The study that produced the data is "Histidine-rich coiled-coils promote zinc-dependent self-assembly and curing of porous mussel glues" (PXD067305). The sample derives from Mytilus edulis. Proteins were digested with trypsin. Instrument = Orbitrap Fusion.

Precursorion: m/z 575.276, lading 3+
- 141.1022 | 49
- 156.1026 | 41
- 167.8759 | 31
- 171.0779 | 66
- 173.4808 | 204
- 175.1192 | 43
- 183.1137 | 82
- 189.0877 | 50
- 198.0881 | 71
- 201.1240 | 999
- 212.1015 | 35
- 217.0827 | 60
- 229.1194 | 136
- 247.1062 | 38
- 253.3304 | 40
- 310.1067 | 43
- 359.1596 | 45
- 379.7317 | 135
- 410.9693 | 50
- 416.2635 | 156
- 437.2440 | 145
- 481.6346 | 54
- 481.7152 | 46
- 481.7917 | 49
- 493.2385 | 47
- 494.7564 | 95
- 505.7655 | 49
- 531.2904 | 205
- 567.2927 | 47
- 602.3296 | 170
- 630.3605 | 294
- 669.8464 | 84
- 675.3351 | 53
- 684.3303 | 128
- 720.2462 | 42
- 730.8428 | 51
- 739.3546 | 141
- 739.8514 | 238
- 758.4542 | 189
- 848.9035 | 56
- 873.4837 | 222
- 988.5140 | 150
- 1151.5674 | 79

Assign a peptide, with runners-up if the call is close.
1. DIQSEYDN[Deamidated]KVDQLR - confident

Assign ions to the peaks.
ion	m/z
y1	175.1192
y3	416.2635
y4	531.2904
y5	630.3605
y6	758.4542
y6^2	379.7317
y7	873.4837
y7^2	437.2440
y8	988.5140
y8^2	494.7564
y9	1151.5674
y11^2	684.3303
b2	229.1194
y12-H2O^2	739.3546
y12-NH3^2	739.8514
a2	201.1240
SE-CO internal	189.0877
SE internal	217.0827
DN[Deamidated]K internal	359.1596

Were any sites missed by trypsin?
The missed-cleavage count is 1, with no cut after K9.

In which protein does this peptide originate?
Uncharacterized protein (MEDL_48358, A0A8S3TQ41), residues 320 to 333.

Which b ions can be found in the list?
b2.